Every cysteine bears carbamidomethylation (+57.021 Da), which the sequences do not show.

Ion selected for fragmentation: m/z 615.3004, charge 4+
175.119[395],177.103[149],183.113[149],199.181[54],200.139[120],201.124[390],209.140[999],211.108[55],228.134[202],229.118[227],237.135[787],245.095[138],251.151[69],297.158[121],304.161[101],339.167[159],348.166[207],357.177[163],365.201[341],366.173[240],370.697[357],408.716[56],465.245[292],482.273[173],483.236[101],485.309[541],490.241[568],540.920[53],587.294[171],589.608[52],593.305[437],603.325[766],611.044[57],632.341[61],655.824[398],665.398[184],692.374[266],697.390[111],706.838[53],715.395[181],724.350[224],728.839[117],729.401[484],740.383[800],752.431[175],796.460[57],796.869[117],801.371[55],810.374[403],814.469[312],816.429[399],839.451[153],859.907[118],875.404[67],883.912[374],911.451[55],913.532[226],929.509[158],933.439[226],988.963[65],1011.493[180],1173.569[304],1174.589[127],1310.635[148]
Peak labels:
175.12 → y1 +R
304.16 → y2 +E
490.24 → y3 +W
603.33 → y4 +L
740.38 → y5 +H
370.70 → y5++
1173.57 → y9
587.29 → y9++
1310.64 → y10 +H
655.82 → y10++
724.35 → y11++ +H
483.24 → y11+++
883.91 → y14++ +FGD
589.61 → y14+++
933.44 → y15++ +V
237.14 → b2 +HV
366.17 → b3 +E
465.25 → b4 +V
593.31 → b5 +Q
297.16 → b5++
692.37 → b6 +V
839.45 → b7 +F
1011.49 → b9 +GD
728.84 → b13++
810.37 → b14++ +Y
859.91 → b15++ +V
875.40 → y14-NH3++
988.96 → y16-NH3++
348.17 → b3-H2O
801.37 → b14-H2O++
209.14 → a2
611.04 → precursor-NH3++++
201.12 → int VE-CO
211.11 → int VE-H2O
228.13 → int VQ
229.12 → int VE
251.15 → int HL
339.17 → int EVQ-H2O
357.18 → int EVQ
Ranked matches:
1) HVEVQVFGDHHGNYVHLWER | 0.99
Modified residues: none
Formula: C112H156N34O30
Mass error: -0.1 ppm
Intensity explained: 71%
Bonds covered: 16 of 19
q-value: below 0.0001
From protein: Methylcrotonoyl-CoA carboxylase subunit alpha, mitochondrial (mccc-1, O45430)
Likely co-fragmented peptide: AKVDLSTVVLSPM[Oxidation]PGAIK/3 at m/z 614.69, with b2 200.14, y5 485.31, y6 632.34, b7 715.40, y7 729.40, b8 814.47, y8 816.43, b9 913.53, y9 929.51

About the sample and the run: The biological material was derived from Caenorhabditis elegans. Sample details: material: whole animals, neuronal proteins labelled by TurboID; genotype: pan-neuronal pkc-1(A160E) gain of function; pan-neuronal TurboID; time: young adult; extract: streptavidin-enriched proteins, total peptides. The digesting enzyme was trypsin. Instrument: Q Exactive HF; fragmentation: HCD.